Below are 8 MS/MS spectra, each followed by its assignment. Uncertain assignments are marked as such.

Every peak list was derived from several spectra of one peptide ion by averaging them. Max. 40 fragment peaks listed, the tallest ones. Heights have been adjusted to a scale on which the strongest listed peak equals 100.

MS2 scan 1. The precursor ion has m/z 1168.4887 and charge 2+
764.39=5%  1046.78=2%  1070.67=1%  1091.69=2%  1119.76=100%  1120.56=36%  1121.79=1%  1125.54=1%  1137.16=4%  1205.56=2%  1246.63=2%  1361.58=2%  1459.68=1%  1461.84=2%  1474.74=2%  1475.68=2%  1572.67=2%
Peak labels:
764.39,y6
1459.68,b12
1572.67,b13 +I
1246.63,b11-H3PO4
1361.58,b12-H3PO4
1474.74,b13-H3PO4
1119.76,precursor-H3PO4++
1475.68,b13-H3PO4 M+1
Best match: LEDYEKEGS(ph)NVDITEEEEK, probability 90%

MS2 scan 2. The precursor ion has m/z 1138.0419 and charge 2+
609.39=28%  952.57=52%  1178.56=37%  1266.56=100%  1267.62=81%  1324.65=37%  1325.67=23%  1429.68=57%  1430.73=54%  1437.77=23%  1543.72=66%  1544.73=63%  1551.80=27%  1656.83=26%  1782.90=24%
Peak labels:
609.39,y5
952.57,y8 +IDD
1266.56,y11 +AQD
1429.68,y12 +Y
1543.72,y13 +N
1656.83,y14 +L
1551.80,b13
1178.56,y10-NH3
1267.62,y11 M+1
1430.73,y12 M+1
1544.73,y13 M+1
Best match: LKDDFLNYAQDIDDDSFIK, probability 90%

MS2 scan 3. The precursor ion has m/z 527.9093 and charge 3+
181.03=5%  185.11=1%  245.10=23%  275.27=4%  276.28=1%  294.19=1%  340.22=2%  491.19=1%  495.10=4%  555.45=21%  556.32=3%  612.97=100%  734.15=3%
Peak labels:
275.27,y2 +KK
555.45,y9++
612.97,y10++ +D
734.15,y12++ +EL
245.10,b2 +DE
Best match: DELDIDLSC(cam)MDKK, probability 90%

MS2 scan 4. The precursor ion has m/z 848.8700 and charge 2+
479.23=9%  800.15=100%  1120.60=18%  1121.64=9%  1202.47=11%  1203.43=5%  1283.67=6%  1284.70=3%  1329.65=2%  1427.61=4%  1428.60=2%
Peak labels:
1202.47,y10
1427.61,y12 +PQ
1120.60,b10
1283.67,b11 +Y
479.23,y4-H3PO4
1329.65,y12-H3PO4
800.15,precursor-H3PO4++
1121.64,b10 M+1
1203.43,y10 M+1
1284.70,b11 M+1
1428.60,y12 M+1
Best match: RLPQPNEGEVYS(ph)NN, probability 85%

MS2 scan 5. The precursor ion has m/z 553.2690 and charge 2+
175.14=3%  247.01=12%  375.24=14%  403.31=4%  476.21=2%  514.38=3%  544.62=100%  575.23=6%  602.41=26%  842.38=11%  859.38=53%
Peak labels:
175.14,y1 +R
602.41,y5
859.38,y7 +QE
247.01,b2 +M(ox)V
375.24,b3 +Q
575.23,b5 +EA
514.38,y4-NH3
842.38,y7-NH3
476.21,a4
544.62,precursor-H2O++
Best match: M(ox)VQEAELNR, probability 99%

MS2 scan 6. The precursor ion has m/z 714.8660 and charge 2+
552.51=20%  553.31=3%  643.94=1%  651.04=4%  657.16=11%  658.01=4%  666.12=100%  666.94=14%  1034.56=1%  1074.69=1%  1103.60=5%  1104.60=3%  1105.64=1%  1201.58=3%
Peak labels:
1201.58,y10
651.04,y11++ +V
1103.60,y10-H3PO4
552.51,y10-H3PO4++ or y9++
666.12,precursor-H3PO4++
Best match: KVPS(ph)NSSFNIKK, probability 30% / KVPSNSS(ph)FNIKK, probability 30% / KVPSNS(ph)SFNIKK, probability 30%
Same sequence; the site is what is uncertain.

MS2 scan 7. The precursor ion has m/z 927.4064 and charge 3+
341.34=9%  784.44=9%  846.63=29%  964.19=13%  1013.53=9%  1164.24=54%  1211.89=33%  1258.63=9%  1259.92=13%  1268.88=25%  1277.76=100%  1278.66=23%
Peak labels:
784.44,y6
1013.53,y8 +ND
341.34,b3 +NLI
1268.88,b22-H3PO4++
1211.89,y20-H2O++ or y20-NH3++
Best match: NLINS(ph)TNNSNNEKDENDFIETFK, probability 25% / NLINSTNNS(ph)NNEKDENDFIETFK, probability 20% / NLINST(ph)NNSNNEKDENDFIETFK, probability 10%
Same sequence; the site is what is uncertain.

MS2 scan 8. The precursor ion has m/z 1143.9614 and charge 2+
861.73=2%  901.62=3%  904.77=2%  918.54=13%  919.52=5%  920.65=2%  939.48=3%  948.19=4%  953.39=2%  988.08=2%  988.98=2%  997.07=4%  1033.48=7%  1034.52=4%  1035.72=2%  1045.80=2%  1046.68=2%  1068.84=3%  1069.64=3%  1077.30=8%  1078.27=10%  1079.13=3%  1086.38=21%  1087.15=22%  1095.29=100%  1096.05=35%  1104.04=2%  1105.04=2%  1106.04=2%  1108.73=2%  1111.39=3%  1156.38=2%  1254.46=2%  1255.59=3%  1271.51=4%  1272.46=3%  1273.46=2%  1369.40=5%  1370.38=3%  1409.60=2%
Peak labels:
918.54,y8
1033.48,y9 +D
1254.46,b10
1369.40,b11 +D
1156.38,b10-H3PO4
1271.51,b11-H3PO4
1111.39,a9
1095.29,precursor-H3PO4++
919.52,y8 M+1
1034.52,y9 M+1
1272.46,b11-H3PO4 M+1
1370.38,b11 M+1
Best match: YMSS(ph)NSKNFDDGNMLNQNK, probability 45% / YMSSNS(ph)KNFDDGNMLNQNK, probability 35% / YMS(ph)SNSKNFDDGNMLNQNK, probability 5%
Same sequence; the site is what is uncertain.

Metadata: Derived from Plasmodium falciparum. Fragmentation mode: CID. Expect fragment mass errors of up to 0.5 m/z.